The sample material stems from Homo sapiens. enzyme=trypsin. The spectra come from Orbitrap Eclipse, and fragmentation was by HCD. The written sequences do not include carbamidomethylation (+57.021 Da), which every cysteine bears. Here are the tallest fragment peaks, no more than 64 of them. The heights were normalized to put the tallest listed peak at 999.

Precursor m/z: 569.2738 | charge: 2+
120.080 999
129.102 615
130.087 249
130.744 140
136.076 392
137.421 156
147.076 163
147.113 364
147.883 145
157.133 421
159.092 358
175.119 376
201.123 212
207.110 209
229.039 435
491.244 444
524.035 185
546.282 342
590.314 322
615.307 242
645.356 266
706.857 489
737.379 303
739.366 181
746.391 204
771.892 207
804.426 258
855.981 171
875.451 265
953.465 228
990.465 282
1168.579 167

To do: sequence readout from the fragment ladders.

Charge 2+ and m/z 569.2738 put the neutral mass of the precursor at 1136.533 Da.

Reading from the C-terminal end, the y series starts at water plus a proton (19.018):
y1 175.119: +156.101 = R
y(n) 546.282: +371.163 = residues left unassigned
y(n) 645.356: +99.074 = V
y(n) 746.391: +101.035 = T
y(n) 875.451: +129.060 = E
y(n) 990.465: +115.014 = D
From the final y ion to the whole peptide (MH+): 147.08 = F

These singly charged ions give only part of the sequence: FDETV[371.163 Da]R.

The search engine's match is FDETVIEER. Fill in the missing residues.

371.163 Da is IEE, whose residues add up to 371.169.
Peptide mass: 1136.535 Da (calculated).

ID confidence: secure
Ions assigned: 175.12: y1, 546.28: y4, 645.36: y5, 746.39: y6, 875.45: y7, 990.47: y8, 120.08: imm F